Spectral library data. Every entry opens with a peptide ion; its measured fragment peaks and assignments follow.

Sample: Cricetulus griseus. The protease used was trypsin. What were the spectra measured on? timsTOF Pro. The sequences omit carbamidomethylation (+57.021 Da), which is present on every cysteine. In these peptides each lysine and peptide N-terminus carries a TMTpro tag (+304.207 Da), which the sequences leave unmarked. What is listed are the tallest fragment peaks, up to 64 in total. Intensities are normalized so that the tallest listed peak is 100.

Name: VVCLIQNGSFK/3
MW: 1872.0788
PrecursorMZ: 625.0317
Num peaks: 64
116.019 10
117.096 3
120.081 19 immonium F
144.081 6
172.072 7
173.151 6
186.149 3
188.652 3
201.126 3
207.111 3
214.085 4
230.174 5
241.094 2
246.128 3
251.250 74
255.250 77
257.258 89
259.263 92
261.271 89
265.284 100
293.216 5
305.212 7 whole tag
324.131 4
331.135 3
337.188 3
357.336 4
359.209 4
361.118 10
363.136 3
376.288 8 a1
391.142 3
393.178 4
395.176 4
403.293 2
404.282 44 b1
451.153 7
451.318 22 y1
453.189 4
465.356 3
475.359 4 a2
483.267 3
502.349 4
503.350 50 b2
520.378 3
572.370 41
598.386 17 y2
635.385 16 a3
662.371 4
663.380 99 b3
685.439 30
742.445 17 y4
748.468 17 a4
750.475 3
775.454 3
776.464 79 b4
839.462 3 y5-17
856.482 16 y5
861.553 4 a5
867.447 3
889.547 11 b5
891.549 3
950.497 2
967.511 13 y6-17
984.547 5 y6
ID confidence: confident, 99%

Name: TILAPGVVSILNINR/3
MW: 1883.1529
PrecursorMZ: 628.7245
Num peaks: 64
112.087 9 immonium R-17
141.102 22 int. AP-28
155.085 82
157.085 13
169.098 9 int. AP
173.131 34
175.120 16 y1
183.114 11
199.184 3
201.131 8
211.115 7
229.123 9
239.175 7
253.137 100
257.250 78
261.270 67
265.282 49
267.290 53
272.147 3
315.202 15
317.187 20
341.226 3
362.238 3
369.210 6
373.206 3
378.273 4 a1
388.248 6
391.134 7
399.274 10
400.257 3
402.248 4 y3
406.263 27 b1
408.239 3
418.297 3
451.273 3
455.211 4
457.255 5
491.353 11 a2
501.337 6 b2-18
507.219 4
516.289 14 y4
517.299 3
518.337 5
519.345 53 b2
553.334 3 int. PGVVSI
595.329 3
604.439 6 a3
609.384 3
631.383 4
632.428 71 b3
659.486 3
675.470 5 a4
685.432 5
703.466 74 b4
742.458 18 y6
812.474 6 y7-17
829.486 71 y7
839.527 3 b6-18
857.539 35 b6
911.545 5
928.556 41 y8
1027.628 4 y9
1084.647 15 y10
1181.700 7 y11
ID confidence: confident, 99%

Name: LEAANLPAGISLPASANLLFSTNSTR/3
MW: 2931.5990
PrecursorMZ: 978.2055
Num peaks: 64
120.083 4 immonium F
141.101 31 int. PA-28
159.079 3
161.094 3
167.103 5
169.097 29 int. PA
173.130 3
176.124 3
181.067 3
183.110 6
186.088 6 int. AN
211.152 3
226.120 16 int. PAG
228.135 4 int. NL
231.126 3
251.250 18
255.251 22
257.251 22
259.260 17
261.270 16
265.280 16
267.292 16
277.171 4
285.208 8
311.204 4
315.178 4
339.203 2 int. LPAG
345.209 4
347.165 4
349.230 5
363.204 2 y3
399.266 2
408.225 8
418.298 3 b1
426.230 2
441.207 2 int. PASAN
459.310 3
521.308 4
526.296 4
537.269 2
542.822 3
554.289 3 int. PASANL
578.289 3 y5
618.371 6 b3
665.318 8 y6
689.413 15 b4
803.456 48 b5
812.387 15 y7
888.555 5
915.544 3
916.540 100 b6
925.477 13 y8
1009.038 2 y20^2
1013.600 3 b7
1084.629 5 b8
1141.653 16 b9
1152.602 4 y10
1223.644 3 y11
1305.738 2
1323.771 2 b11-18
1324.766 4
1341.790 4
1478.757 41 y14
1850.931 3
ID confidence: confident, 99%

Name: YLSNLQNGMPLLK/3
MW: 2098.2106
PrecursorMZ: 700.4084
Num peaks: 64
110.072 14
120.080 17
136.075 10 immonium Y
156.087 3
172.095 3
183.143 17
200.138 6
208.072 3
229.119 3
233.177 4
253.245 66
255.250 91
259.262 89
261.272 91
265.284 100
275.169 3
281.200 5
287.149 6
295.156 4
309.197 13
313.162 4
315.193 6
317.177 10
331.153 5
337.201 4
341.186 4
345.276 7
387.764 3
405.207 3
419.188 3
421.269 4
443.274 3
451.320 10 y1
468.279 9 b1
546.351 4
548.370 6
562.351 5
564.402 13 y2
581.359 11 b2
622.392 3
626.385 6
632.433 4
647.408 3
652.386 4
668.389 8 b3
669.431 4
677.408 5
677.486 4 y3
683.422 5
754.440 4 a4
774.538 32 y4
782.436 26 b4
867.518 3 a5
879.509 3
895.521 11 b5
1177.606 9 b8-17
1194.645 16 b8
1195.680 4
1205.764 3
1239.756 3
1400.718 3
1400.878 14
1437.774 3
1634.806 3
ID confidence: confident, 99%